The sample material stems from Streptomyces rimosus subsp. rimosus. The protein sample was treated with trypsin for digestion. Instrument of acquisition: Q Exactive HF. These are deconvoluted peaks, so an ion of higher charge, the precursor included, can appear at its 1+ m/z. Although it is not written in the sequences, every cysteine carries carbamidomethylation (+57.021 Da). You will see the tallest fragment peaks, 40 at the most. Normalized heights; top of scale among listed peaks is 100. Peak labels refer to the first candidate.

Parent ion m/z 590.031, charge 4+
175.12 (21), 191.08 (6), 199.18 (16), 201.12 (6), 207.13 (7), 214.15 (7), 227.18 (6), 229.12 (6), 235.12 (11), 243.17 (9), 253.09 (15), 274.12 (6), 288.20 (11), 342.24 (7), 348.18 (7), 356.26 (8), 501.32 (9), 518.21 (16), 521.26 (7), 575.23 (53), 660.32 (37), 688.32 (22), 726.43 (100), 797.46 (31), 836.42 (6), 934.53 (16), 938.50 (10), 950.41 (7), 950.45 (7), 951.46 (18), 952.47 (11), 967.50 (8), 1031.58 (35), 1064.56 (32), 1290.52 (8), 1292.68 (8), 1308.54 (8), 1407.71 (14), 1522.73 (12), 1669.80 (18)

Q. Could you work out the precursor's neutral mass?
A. The calculation (m/z − 1.00728) × 4 returns 2356.095 Da.

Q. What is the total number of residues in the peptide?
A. The peptide has 23 residues.

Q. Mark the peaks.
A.
175.12,y1 +R
501.32,y5
726.43,y7 +PQ
797.46,y8 +A
934.53,y9 +H
1031.58,y10 +P
1292.68,y13 +SSS
1407.71,y14 +D
1522.73,y15 +D
1669.80,y16 +F
253.09,b2 +DH
191.08,b4^2 +GA
518.21,b5 +H
575.23,b6 +G
688.32,b7 +I
950.41,b9 +FD
1308.54,b13-H2O
660.32,a7
207.13,int(PH-CO)
235.12,int(PH)

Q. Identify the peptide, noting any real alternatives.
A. DHGAHGIFDDSSSPHAPQAALAR (prob. 0.99)

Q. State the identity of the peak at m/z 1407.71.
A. The signal at m/z 1407.71 is annotated y14: the last 14 residues (DSSSPHAPQAALAR), charge 1+.

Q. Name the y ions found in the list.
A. y1, y5, y7, y8, y9, y10, y13, y14, y15 and y16.

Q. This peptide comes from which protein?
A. Fatty acyl-CoA reductase (acr3, A0ABY3ZE03), residues 294 to 316.